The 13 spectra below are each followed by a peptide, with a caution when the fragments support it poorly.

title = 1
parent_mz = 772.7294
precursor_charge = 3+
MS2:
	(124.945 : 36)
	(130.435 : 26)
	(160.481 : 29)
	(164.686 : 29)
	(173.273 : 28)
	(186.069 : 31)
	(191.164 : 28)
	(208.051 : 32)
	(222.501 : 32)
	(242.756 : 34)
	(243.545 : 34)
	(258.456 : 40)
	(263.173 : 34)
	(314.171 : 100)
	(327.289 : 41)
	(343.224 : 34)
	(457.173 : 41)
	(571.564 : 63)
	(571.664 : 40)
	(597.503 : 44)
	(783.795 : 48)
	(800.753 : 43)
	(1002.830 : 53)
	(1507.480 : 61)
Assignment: unidentified
Observed mass: 2315.166 Da

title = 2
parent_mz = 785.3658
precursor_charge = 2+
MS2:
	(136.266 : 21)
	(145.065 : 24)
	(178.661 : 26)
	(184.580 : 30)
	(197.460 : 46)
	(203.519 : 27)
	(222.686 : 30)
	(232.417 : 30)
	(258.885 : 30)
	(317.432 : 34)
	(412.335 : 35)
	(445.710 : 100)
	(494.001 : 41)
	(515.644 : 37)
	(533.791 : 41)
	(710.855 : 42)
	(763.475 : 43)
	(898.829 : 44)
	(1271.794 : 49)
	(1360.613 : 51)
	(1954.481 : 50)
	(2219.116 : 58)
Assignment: not identified
Observed mass: 1568.717 Da

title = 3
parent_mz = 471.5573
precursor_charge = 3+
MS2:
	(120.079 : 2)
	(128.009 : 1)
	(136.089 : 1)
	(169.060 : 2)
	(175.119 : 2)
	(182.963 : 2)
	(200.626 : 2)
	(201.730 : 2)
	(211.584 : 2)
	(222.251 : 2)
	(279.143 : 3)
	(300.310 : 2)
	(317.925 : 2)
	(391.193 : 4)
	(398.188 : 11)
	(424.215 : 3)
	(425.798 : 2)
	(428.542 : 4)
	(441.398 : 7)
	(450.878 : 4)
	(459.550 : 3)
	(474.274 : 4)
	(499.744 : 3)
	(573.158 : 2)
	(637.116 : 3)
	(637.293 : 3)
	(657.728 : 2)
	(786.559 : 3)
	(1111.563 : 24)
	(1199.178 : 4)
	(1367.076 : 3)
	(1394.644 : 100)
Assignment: unknown
Observed mass: 1411.650 Da

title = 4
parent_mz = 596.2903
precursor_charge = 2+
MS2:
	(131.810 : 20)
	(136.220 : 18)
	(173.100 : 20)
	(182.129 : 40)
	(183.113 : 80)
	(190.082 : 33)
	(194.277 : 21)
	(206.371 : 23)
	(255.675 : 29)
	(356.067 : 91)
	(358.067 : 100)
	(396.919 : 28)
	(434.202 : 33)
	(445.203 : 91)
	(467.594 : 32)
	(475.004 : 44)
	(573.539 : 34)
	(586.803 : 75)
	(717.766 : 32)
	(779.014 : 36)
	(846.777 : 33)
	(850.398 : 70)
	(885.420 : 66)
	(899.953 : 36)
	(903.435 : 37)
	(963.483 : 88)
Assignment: unknown
Observed mass: 1190.566 Da

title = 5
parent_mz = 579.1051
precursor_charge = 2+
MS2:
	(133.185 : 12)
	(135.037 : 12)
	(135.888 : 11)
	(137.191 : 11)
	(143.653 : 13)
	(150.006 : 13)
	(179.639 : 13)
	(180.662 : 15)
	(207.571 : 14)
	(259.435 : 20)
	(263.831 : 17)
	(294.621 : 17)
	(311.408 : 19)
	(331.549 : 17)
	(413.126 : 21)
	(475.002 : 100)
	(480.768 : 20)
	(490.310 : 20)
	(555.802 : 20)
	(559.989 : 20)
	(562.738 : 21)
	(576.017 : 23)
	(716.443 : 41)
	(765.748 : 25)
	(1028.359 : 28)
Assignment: no confident match
Observed mass: 1156.196 Da

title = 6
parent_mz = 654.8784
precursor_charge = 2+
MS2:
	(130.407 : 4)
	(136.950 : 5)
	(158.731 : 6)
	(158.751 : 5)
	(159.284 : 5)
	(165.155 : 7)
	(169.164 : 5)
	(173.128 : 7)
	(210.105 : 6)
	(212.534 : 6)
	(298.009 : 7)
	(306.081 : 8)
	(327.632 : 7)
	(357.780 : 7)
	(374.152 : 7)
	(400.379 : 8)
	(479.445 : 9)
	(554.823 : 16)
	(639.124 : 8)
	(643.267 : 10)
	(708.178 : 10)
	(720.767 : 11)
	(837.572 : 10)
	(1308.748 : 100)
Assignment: unknown
Observed mass: 1307.742 Da

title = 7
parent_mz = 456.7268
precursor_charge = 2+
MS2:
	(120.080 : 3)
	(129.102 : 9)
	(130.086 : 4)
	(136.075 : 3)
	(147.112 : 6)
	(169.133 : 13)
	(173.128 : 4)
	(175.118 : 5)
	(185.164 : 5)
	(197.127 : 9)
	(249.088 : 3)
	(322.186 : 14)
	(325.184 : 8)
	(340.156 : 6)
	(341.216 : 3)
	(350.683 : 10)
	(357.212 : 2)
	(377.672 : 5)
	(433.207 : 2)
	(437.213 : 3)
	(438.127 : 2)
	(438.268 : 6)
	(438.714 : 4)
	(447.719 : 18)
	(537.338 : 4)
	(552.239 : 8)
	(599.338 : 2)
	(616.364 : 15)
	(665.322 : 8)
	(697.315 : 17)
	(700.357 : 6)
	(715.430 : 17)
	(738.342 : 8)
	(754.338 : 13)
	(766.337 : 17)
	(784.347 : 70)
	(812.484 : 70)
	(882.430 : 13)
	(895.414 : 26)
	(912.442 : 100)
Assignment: no reliable match
Observed mass: 911.439 Da

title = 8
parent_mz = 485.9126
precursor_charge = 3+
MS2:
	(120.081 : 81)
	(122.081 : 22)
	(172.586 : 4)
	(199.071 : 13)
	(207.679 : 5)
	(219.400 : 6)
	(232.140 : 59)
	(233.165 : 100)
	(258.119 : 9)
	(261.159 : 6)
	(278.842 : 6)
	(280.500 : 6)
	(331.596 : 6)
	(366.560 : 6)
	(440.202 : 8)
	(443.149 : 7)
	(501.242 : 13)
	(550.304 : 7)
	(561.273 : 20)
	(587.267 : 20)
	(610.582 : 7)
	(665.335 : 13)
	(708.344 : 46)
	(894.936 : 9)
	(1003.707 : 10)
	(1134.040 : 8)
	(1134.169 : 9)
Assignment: not identified
Observed mass: 1454.716 Da

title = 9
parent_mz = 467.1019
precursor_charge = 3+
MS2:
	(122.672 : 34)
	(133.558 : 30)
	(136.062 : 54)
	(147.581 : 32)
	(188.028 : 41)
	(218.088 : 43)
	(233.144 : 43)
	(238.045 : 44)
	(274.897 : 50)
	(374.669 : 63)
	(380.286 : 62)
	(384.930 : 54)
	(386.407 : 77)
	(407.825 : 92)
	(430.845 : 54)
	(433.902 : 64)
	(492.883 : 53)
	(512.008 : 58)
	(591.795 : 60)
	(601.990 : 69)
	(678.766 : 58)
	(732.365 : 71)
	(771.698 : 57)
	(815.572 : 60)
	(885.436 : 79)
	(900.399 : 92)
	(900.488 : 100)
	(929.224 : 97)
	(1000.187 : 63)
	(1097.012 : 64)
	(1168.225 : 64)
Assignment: not identified
Observed mass: 1398.284 Da

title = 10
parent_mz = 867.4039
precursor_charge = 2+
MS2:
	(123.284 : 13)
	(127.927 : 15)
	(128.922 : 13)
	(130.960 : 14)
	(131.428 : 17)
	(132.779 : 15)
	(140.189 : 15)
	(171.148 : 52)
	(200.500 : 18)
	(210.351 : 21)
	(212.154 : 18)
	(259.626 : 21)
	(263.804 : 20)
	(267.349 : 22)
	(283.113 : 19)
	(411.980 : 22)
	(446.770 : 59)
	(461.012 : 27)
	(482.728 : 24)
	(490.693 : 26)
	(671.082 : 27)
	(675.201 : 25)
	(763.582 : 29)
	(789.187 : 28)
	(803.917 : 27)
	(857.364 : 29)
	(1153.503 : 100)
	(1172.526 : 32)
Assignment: unknown
Observed mass: 1732.793 Da

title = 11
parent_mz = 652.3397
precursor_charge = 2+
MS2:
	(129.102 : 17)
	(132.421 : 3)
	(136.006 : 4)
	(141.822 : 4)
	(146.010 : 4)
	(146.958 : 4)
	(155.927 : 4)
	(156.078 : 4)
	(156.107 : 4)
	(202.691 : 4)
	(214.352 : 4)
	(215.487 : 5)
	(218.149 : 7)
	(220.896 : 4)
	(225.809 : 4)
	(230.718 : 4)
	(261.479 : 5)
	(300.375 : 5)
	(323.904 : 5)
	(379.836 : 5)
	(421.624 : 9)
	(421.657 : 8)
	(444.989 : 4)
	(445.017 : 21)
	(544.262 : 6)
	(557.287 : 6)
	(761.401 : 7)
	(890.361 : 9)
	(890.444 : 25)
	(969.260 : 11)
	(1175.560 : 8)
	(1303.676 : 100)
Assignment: none found
Observed mass: 1302.665 Da

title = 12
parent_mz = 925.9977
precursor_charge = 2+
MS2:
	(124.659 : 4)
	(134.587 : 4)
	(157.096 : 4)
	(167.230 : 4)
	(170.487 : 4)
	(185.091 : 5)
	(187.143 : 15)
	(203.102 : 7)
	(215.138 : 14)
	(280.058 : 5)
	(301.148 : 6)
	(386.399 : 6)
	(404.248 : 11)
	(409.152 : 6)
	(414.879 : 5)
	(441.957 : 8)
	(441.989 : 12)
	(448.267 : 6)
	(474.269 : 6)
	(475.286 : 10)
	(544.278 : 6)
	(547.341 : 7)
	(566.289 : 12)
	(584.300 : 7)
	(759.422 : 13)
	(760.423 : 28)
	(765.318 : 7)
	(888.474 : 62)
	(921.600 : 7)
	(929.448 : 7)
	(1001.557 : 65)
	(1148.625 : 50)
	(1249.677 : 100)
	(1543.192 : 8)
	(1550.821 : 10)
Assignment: TTVGGSVTFLGENIATGVK, probable
Modifications: none; Theoretical neutral mass: 1849.9785 Da; Observed mass: 1849.981 Da
Ion assignments:
| m/z | ion |
|---|---|
| 404.248 | y4 |
| 475.286 | y5 |
| 888.474 | y9 |
| 1001.557 | y10 |
| 1148.625 | y11 |
| 1249.677 | y12 |
| 203.102 | b2 |
| 185.091 | b2-H2O |
| 584.300 | b7-H2O |
| 157.096 | int(VG) |
| 301.148 | int(VGGS) |

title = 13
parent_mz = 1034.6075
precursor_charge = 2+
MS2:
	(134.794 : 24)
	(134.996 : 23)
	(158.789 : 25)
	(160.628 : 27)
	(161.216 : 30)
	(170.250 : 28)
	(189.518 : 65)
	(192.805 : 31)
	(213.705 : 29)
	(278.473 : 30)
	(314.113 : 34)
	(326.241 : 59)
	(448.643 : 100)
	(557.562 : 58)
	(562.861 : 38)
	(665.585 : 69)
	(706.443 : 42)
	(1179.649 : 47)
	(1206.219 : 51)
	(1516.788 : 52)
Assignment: IIVLLLTVDAIEGVDVMVR, uncertain
Observed mass: 2067.200 Da
Ion assignments:
| m/z | ion |
|---|---|
| 1516.788 | y14 |
| 326.241 | b3 |

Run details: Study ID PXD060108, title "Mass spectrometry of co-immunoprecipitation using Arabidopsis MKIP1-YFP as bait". The specimen is from Arabidopsis thaliana. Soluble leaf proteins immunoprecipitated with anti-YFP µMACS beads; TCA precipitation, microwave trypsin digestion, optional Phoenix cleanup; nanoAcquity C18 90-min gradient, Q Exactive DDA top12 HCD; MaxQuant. The digesting enzyme was trypsin. The mass spectrometer was Q Exactive. Fragments with a clear isotope pattern were recalculated as singly charged ions.